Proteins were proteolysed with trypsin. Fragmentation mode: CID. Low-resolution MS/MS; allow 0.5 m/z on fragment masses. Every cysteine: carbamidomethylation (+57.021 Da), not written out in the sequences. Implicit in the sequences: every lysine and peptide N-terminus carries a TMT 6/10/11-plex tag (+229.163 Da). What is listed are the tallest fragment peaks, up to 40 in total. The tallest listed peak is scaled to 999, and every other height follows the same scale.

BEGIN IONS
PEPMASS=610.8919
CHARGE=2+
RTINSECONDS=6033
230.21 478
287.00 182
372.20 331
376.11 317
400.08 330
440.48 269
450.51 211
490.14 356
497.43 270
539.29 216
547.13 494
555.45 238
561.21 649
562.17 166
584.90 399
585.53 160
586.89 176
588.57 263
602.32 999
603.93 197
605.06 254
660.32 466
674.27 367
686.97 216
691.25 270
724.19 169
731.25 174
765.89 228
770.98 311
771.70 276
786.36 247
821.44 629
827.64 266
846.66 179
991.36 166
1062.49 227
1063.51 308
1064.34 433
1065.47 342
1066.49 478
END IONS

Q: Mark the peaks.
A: 287.00 -> b1; 372.20 -> a2; 376.11 -> y1; 400.08 -> b2; 490.14 -> y2; 547.13 -> b3; 561.21 -> y3; 562.17 -> y3 isotope; 660.32 -> b4; 674.27 -> y4; 731.25 -> b5; 821.44 -> y5

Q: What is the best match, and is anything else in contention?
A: GIFLANK, 99%

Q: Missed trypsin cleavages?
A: No missed sites.

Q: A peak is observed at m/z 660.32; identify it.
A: m/z 660.32 is identified as b4, representing the first 4 residues (GIFL), charge 1+.

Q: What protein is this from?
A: VPS10 domain-containing receptor SorCS3 (SORCS3, Q9UPU3, Homo sapiens), residues 500 to 506 (not unique: other genes encoding it, 1).